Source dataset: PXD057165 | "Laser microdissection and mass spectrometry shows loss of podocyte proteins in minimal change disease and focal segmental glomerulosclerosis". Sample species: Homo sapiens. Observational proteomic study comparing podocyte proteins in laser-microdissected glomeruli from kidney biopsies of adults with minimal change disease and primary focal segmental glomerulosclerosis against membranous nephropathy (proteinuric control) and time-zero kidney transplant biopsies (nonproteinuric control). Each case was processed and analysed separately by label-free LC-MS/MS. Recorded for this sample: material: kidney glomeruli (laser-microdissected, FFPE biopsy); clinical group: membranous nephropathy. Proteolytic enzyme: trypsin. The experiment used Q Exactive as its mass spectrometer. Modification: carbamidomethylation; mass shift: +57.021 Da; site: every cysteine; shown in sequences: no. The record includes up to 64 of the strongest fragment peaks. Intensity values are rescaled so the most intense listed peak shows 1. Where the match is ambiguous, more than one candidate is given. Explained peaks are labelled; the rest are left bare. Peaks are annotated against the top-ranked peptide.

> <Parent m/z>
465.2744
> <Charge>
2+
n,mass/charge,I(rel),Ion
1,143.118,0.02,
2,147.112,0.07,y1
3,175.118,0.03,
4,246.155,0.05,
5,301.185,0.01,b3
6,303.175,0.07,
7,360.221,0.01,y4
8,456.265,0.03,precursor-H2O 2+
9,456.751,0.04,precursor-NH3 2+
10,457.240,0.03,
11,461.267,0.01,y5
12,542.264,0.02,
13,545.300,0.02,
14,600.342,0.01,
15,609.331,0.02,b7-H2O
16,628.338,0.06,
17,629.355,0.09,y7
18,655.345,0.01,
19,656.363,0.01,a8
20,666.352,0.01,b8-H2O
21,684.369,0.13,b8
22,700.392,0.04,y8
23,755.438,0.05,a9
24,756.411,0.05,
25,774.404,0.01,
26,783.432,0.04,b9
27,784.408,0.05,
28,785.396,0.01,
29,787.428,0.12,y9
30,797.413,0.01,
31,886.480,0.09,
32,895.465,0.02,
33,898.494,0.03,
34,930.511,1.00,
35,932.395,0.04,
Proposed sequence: K[+14.0157]SAPATGGVK [very likely]
PTMs: methylation on K1; Chemical formula: C40H72N12O13; Error: +0.1 ppm; Cleavages seen: 7 of 9; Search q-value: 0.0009; Measured neutral mass: 928.534 Da; Residues the ladder does not order: P4-A5